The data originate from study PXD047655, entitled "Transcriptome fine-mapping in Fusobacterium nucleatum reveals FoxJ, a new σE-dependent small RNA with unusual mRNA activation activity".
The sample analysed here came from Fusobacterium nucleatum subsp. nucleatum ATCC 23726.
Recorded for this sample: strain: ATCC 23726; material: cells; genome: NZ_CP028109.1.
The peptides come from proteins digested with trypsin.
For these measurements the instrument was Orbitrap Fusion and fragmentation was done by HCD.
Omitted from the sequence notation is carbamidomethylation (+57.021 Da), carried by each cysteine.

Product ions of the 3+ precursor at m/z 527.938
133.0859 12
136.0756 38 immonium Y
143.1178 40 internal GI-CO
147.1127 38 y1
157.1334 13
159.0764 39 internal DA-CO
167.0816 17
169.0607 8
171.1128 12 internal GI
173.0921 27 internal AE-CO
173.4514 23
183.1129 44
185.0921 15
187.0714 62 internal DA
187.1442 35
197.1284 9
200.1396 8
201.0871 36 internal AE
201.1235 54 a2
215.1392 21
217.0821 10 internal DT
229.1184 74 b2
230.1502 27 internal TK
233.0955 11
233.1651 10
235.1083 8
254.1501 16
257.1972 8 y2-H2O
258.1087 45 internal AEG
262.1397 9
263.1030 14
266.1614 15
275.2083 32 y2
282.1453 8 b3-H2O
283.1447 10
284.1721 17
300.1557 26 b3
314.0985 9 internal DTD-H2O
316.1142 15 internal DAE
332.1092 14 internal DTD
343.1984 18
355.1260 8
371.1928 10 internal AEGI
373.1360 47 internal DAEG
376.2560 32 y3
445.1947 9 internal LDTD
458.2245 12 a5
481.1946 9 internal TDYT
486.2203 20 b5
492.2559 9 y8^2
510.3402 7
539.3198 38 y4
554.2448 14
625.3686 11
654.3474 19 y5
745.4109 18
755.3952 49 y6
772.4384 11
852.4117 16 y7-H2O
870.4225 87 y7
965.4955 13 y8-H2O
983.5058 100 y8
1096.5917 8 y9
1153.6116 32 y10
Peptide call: LDAEGILDTDYTKK
Estimated confidence: near certain, 99%
Monoisotopic mass: 1580.7934 Da
Explained intensity: 74%
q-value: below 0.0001
Protein match: Small ribosomal subunit protein uS2 (rpsB, Q8RIH7)
Measured neutral mass: 1580.792 Da
Residues whose order the peaks leave open: L1-D2